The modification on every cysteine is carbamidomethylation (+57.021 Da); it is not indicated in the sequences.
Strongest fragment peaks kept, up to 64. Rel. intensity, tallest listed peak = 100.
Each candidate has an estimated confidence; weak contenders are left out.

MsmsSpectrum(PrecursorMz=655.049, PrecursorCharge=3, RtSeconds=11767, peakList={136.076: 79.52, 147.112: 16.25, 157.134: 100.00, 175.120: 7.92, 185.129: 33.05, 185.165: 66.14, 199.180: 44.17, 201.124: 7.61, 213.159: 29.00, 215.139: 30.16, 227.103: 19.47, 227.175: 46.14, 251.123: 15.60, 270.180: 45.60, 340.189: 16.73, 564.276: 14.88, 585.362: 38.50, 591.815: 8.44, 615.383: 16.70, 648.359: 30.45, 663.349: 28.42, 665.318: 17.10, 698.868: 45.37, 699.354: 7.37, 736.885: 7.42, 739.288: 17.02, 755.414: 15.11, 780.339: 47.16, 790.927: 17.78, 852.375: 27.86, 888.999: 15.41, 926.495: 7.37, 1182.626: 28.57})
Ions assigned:
  175.120 y1
  185.165 a2
  213.159 b2
  270.180 b3
  591.815 y12 2+
  648.359 y13 2+
  790.927 y16 2+
  1182.626 y12
Ranking:
1. LVGLVSVLGSGN[+0.9840]SHVAILAR (0.75)
2. something else (0.25)
Neutral mass: 1962.125 Da

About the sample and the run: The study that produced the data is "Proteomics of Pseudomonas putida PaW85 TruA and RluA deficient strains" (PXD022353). Biological source: Pseudomonas putida KT2440. Sample details: strain: PaW85 (KT2440 isogenic); material: whole cells; genotype: truA deletion; medium: M9 glucose + casamino acids; time: mid-log phase. The protein sample was treated with trypsin for digestion. Analysis was carried out on LTQ Orbitrap XL.